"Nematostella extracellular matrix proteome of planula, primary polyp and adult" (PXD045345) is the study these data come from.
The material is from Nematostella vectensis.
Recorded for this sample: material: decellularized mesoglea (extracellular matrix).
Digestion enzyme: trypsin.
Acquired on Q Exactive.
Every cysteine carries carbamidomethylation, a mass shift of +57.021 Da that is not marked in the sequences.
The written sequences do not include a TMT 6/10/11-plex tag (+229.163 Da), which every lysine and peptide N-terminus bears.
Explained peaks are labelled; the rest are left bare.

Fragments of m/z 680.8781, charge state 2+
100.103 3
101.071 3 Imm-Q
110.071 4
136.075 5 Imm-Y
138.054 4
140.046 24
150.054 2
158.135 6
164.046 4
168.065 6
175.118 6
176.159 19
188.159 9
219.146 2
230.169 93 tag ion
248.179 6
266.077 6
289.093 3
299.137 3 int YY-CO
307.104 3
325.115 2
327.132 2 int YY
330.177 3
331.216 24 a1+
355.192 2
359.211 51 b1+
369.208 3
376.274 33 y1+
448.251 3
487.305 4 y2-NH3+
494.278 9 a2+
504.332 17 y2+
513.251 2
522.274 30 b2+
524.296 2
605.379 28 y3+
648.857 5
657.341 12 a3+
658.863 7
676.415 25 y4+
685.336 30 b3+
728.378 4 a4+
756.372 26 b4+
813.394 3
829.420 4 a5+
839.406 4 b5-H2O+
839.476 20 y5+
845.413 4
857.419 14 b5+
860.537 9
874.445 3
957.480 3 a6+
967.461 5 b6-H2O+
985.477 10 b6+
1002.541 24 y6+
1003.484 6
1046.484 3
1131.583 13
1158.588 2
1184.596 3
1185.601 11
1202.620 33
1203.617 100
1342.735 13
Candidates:
1) EYYATQK | 99%
Bond coverage: 6 of 6
Protein: Histidine kinase/HSP90-like ATPase domain-containing protein (NEMVEDRAFT_v1g181671, A7RT97)
Location: 693-699
Observed mass: 1359.742 Da